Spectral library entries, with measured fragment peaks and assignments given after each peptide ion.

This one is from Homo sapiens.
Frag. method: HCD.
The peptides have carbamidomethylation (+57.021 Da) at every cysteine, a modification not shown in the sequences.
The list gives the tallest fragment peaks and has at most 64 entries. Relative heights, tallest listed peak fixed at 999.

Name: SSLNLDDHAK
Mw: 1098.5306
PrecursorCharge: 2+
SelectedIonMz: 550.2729
moz: [812.39, 585.26, 698.35, 355.21, 795.37, 270.14, 470.24, 173.13, 147.08, 228.13, 175.07, 110.07, 209.10, 368.12, 183.11, 253.09, 129.07, 567.25, 218.15, 200.14, 666.28, 680.34, 552.24, 925.48, 439.16, 129.10, 211.11, 595.25, 794.37, 350.11, 201.12, 157.06, 324.13, 147.11, 452.23, 708.33, 778.35, 453.21, 454.73, 777.35, 384.19, 823.36, 242.15, 227.11, 337.20, 481.20, 649.26, 130.09, 435.20, 779.37, 432.10, 908.46, 155.12, 638.29, 225.10, 357.18, 524.24, 578.22, 315.17, 288.16, 463.74, 596.25, 684.30, 252.13]
ab: [999, 763, 761, 689, 621, 503, 500, 448, 436, 426, 370, 365, 347, 301, 278, 271, 267, 256, 246, 234, 230, 216, 205, 200, 200, 164, 162, 155, 155, 147, 143, 141, 139, 131, 126, 123, 121, 117, 114, 113, 108, 104, 101, 100, 99, 98, 97, 95, 95, 93, 90, 90, 87, 80, 65, 56, 55, 54, 49, 49, 48, 46, 46, 45]
ion: ["y7", "y5", "y6", "y3", "y7-17", "b3-18", "y4", null, "a2", "internal-LN", "b2", "imm. H", "internal-HA", "internal-DDH", null, "internal-DH", null, "y5-18", "y2", "y2-18", null, "y6-18", null, "y8", "internal-DDHA", "y1-18", null, null, null, null, "y2-17", "b2-18", "internal-DHA", "y1", "y4-18", null, null, "y4-17", "y8-17^2", null, "b4-18", null, null, null, "y3-18", "internal-LDDH", null, "y1-17", null, null, null, "y8-17", null, null, "internal-DH-28", null, null, null, "internal-SLN", "b3", null, null, null, null]
Match confidence: 99%

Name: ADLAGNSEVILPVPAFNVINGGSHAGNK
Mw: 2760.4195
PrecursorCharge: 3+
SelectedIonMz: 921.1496
moz: [741.87, 839.93, 300.15, 896.48, 774.41, 1482.74, 954.47, 841.39, 703.37, 1678.87, 873.48, 136.08, 953.51, 169.13, 953.02, 371.19, 197.13, 120.08, 727.35, 733.37, 175.12, 794.48, 430.20, 1167.59, 1073.60, 857.40, 503.26, 429.23, 970.48, 324.23, 1002.56, 529.27, 525.23, 1083.57, 169.10, 211.14, 681.39, 1067.57, 229.12, 213.16, 342.20, 316.15, 741.31, 542.25, 629.28, 310.21, 389.21, 986.57, 388.23, 844.39, 201.12, 147.11, 1196.62, 912.46, 343.20, 657.83, 318.18, 616.34, 600.30, 227.17, 758.32, 831.43, 129.10, 1053.54]
ab: [999, 816, 522, 445, 382, 363, 293, 291, 277, 265, 241, 209, 191, 174, 169, 167, 148, 148, 136, 134, 133, 133, 128, 123, 120, 115, 115, 113, 111, 110, 110, 105, 104, 103, 102, 98, 95, 91, 89, 89, 86, 85, 85, 85, 84, 78, 78, 77, 76, 76, 76, 76, 75, 73, 70, 69, 68, 68, 68, 67, 66, 65, 65, 64]
ion: ["y15^2", "y17^2", "b3", "y18^2", null, "y15", "y10", "y9", null, "y17", null, null, null, "internal-PV-28", "y19^2", "b4", "internal-PV", "imm. F", "y8", "y15-17^2", null, null, null, "y12", null, "b9", null, "internal-SEVI", "b10", "internal-ILP", "y20^2", "internal-PAFNV", "b6-17", "b11", "internal-PA", "internal-LP", null, null, "internal-DL", "internal-VI", "internal-EVI", "internal-SEV", "b8-17", null, "b7", "internal-LPV", "y4", null, null, null, "internal-DL-28", "y1", null, null, "a4", "y13^2", "y3", null, null, "internal-IL", "b8", "y17-17^2", "y1-18", "y11"]
Match confidence: 99%

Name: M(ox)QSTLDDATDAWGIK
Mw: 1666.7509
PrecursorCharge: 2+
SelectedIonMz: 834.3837
moz: [120.08, 165.07, 276.10, 1091.50, 136.08, 219.15, 147.11, 1305.61, 129.10, 1392.66, 971.51, 110.07, 247.14, 317.22, 204.13, 790.40, 259.07, 363.13, 911.91, 1025.98, 215.14, 1395.63, 130.09, 233.16, 628.30, 1204.57, 574.33, 826.35, 503.29, 1205.59, 859.42, 101.07, 861.44, 212.10, 195.07, 1331.54, 814.36, 977.48, 650.31, 495.65, 1236.42, 351.20, 395.15, 243.13, 602.21, 215.10, 167.02, 574.52, 244.16, 260.20, 194.94, 339.55, 182.23, 162.99]
ab: [999, 692, 588, 473, 417, 379, 338, 316, 299, 293, 232, 229, 152, 151, 138, 135, 133, 131, 130, 126, 125, 125, 124, 122, 120, 117, 115, 109, 107, 107, 104, 104, 100, 96, 93, 91, 90, 89, 88, 86, 84, 82, 74, 70, 69, 67, 67, 67, 67, 65, 65, 64, 62, 60]
ion: [null, null, "b2", "y10", null, null, "y1", "y12", "y1-18", "y13", null, null, null, "y3", null, "y7", "b2-17", "b3", null, null, null, null, "y1-17", null, null, "y11", "y5", null, "y4", null, null, "imm. Q", "y8", "b2-64", null, null, "b8-64", null, null, null, null, null, null, null, null, null, null, null, null, "y2", null, null, null, null]
Match confidence: 99%